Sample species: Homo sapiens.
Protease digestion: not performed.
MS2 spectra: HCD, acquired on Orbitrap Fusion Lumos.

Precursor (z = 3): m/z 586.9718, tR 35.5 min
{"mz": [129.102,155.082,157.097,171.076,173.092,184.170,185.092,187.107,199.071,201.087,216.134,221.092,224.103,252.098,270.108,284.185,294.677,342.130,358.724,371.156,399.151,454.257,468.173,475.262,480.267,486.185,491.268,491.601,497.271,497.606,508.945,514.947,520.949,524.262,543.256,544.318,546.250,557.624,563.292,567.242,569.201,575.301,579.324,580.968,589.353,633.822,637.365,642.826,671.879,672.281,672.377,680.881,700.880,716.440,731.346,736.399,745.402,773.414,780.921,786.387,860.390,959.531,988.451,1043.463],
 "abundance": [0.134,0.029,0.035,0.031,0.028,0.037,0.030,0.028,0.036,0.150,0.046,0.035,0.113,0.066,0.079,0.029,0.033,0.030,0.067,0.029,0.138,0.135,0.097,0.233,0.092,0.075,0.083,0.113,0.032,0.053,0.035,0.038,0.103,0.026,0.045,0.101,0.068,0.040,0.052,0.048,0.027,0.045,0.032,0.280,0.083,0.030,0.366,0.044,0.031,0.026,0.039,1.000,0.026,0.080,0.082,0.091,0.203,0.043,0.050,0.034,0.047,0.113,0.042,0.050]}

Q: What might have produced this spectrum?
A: [-17.0265]-QSAESVSKGGEKLGRTAA, 0.99

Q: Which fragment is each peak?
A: y5 475.262; y6 2+ 294.677; y7 716.440; y7 2+ 358.724; y10 959.531; y10 2+ 480.267; y11 2+ 544.318; y13 2+ 637.365; y14 2+ 680.881; y15 2+ 745.402; y15 3+ 497.271; y16 2+ 780.921; y16 3+ 520.949; b2 199.071; b3 270.108; b4 399.151; b5 486.185; b7 672.281; b11 1043.463; b13 2+ 642.826; y14-H2O 2+ 671.879; y15-H2O 2+ 736.399; b3-H2O 252.098; b5-H2O 468.173; b6-H2O 567.242; b13-H2O 2+ 633.822; a2 171.076; a4 371.156; prec-H2O 3+ 580.968; int. TA-H2O 155.082; int. TA 173.092; int. SV 187.107; int. AE 201.087; int. SK 216.134; y15 3+ isotope 497.606; y14-H2O 2+ isotope 672.377